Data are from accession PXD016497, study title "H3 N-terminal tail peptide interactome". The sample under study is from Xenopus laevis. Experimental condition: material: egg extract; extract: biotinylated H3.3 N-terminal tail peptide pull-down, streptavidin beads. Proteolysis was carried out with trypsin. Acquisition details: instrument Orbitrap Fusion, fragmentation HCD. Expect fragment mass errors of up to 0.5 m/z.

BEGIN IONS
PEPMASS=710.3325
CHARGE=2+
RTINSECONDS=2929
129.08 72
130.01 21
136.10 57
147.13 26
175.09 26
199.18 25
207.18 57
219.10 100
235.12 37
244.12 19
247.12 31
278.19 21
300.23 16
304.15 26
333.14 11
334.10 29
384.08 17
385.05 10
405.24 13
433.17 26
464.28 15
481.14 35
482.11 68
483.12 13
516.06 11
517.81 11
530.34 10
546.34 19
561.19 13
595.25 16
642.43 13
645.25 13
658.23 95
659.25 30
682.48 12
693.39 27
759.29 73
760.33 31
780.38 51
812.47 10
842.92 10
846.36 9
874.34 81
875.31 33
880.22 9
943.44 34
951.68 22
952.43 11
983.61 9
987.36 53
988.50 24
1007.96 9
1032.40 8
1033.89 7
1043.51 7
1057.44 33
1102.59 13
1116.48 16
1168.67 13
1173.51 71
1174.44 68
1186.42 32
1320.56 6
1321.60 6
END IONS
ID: VFGEIDTPGPECR (99%)
Modifications: none | Chemical formula: C61H94N16O21S | Cleavages seen: 10 of 12 | Stretches of unproven order: G9-E11
Annotated peaks: y1 (175.09); a2 (219.10); b2 (247.12); y2 (278.19); b3 (304.15); a4 (405.24); b4 (433.17); b5 (546.34); y5 (561.19); y6 (658.23); y6 isotope (659.25); y7 (759.29); y7 isotope (760.33); y8 (874.34); y8 isotope (875.31); y9 (987.36); y9 isotope (988.50); y10 (1116.48); y11 (1173.51); y12 (1320.56); y12 isotope (1321.60)